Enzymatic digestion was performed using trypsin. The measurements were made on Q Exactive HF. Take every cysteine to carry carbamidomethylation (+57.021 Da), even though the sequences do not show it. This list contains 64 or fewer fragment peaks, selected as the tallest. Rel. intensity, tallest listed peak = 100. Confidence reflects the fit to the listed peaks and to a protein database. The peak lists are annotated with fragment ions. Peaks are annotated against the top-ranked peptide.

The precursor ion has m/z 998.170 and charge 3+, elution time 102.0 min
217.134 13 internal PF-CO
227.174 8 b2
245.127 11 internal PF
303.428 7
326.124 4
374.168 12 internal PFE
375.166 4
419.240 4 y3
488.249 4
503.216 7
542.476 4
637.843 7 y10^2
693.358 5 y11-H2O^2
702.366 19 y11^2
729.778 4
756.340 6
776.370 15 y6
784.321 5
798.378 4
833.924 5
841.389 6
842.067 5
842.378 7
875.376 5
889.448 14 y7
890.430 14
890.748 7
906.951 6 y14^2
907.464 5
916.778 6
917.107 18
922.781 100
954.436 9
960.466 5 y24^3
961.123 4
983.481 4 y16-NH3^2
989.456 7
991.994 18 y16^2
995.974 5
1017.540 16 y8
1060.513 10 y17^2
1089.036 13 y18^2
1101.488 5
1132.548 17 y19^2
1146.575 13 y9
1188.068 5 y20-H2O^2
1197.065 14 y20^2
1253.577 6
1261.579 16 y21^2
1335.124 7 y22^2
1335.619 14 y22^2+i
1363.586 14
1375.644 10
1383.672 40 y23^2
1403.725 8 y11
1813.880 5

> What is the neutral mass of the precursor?
The neutral mass is 2991.488 Da, from (m/z − 1.00728) × 3.

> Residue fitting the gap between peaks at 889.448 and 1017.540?
Delta = 128.092; match: lysine (K) (residue mass 128.095).

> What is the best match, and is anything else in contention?
  LIPFEESGHGLFFDEKEKLNNEIMR | 0.99